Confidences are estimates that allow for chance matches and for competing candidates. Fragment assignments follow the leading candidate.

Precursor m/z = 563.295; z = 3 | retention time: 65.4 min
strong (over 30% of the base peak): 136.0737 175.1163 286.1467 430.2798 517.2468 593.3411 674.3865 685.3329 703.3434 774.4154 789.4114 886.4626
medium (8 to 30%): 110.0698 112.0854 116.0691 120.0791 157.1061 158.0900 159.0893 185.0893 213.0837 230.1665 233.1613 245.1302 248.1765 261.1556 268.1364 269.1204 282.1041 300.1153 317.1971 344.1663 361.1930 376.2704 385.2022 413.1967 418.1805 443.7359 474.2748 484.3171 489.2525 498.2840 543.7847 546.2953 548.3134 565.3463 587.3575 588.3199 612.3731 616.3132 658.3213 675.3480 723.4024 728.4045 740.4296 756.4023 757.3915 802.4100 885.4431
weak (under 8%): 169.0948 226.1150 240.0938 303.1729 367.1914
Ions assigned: immonium R-NH3 at 112.0854; y1-H2O at 157.1061; y1-NH3 at 158.0900; immonium W at 159.0893; y1 at 175.1163; internal PD-CO at 185.0893; internal PD at 213.0837; internal PDS-H2O at 282.1041; internal PDS at 300.1153; y2-NH3 at 344.1663; y2 at 361.1930; internal PDSL at 413.1967; b3 at 418.1805; y7++ at 443.7359; y3 at 474.2748; a4 at 489.2525; b4 at 517.2468; y4 at 587.3575; a5 at 588.3199; b5 at 616.3132; y5 at 674.3865; a6 at 675.3480; b6-H2O at 685.3329; b6 at 703.3434; a7 at 774.4154; y6 at 789.4114; b7 at 802.4100; y7 at 886.4626
Ranked matches:
  RC(cam)TVVSVPDSLLWR 99%
Modified residues: carbamidomethylation on C2
Explained intensity: 57%
Backbone bonds with an ion: 11 of 13
Species: Mus musculus
Order not fixed by the main ion series: R1-T3

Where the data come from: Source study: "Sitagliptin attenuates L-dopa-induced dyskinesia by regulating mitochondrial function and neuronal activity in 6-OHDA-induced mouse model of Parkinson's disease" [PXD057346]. The sample is from Mus musculus. Striatal proteins digested on S-Trap with trypsin/LysC, TMT 11-plex labelled, pooled, high-pH reversed-phase fractionated into 24 fractions; nanoLC on C18 with Orbitrap Exploris 240 plus FAIMS Pro (CV -45/-60), HCD MS/MS. Conditions of this sample: run type: fraction series; material: striatum; mixed conditions: vehicle + L-dopa and sitagliptin + L-dopa; fraction: fraction 01. The peptides result from digestion with trypsin. Mass spectrometer: Orbitrap Exploris 240. Fragmentation method: HCD.